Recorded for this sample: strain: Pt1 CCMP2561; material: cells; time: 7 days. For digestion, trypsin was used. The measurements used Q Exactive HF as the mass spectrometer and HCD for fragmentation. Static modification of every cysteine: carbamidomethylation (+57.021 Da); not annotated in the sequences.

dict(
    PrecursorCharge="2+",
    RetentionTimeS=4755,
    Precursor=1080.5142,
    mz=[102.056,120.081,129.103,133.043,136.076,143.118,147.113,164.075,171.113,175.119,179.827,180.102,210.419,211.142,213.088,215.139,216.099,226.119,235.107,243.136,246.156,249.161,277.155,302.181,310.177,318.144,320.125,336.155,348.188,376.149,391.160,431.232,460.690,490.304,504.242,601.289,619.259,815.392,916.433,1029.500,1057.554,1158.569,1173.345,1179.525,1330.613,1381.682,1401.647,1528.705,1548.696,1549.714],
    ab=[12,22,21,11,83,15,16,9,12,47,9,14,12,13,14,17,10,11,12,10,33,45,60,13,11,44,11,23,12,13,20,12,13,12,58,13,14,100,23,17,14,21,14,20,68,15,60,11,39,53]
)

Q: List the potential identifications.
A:
1) LYATYFAGDELTPVDEEAR	very strong, 99%

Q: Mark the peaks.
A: 102.056 imm. E, 120.081 imm. F, 136.076 imm. Y, 175.119 y1, 215.139 int(LT), 235.107 int(YA), 243.136 int(EL), 246.156 y2, 249.161 a2, 277.155 b2, 318.144 int(YAT-H2O), 336.155 int(YAT), 348.188 b3, 391.160 int(FAGD), 431.232 b4-H2O, 504.242 y4, 815.392 y7, 916.433 y8, 1158.569 y10, 1330.613 y12, 1401.647 y13

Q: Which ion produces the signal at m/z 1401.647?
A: m/z 1401.647: y13, the last 13 residues (AGDELTPVDEEAR), charge 1+.

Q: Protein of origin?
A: alanine--tRNA ligase (PTTT1_LOCUS14718, A0A8J9X128), residues 79 to 97.

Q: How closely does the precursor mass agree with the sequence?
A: The m/z calculates to 1080.5102, so the error is +3.7 ppm.

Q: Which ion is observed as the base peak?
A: m/z 815.392 = y7; the last 7 residues (PVDEEAR), charge 1+.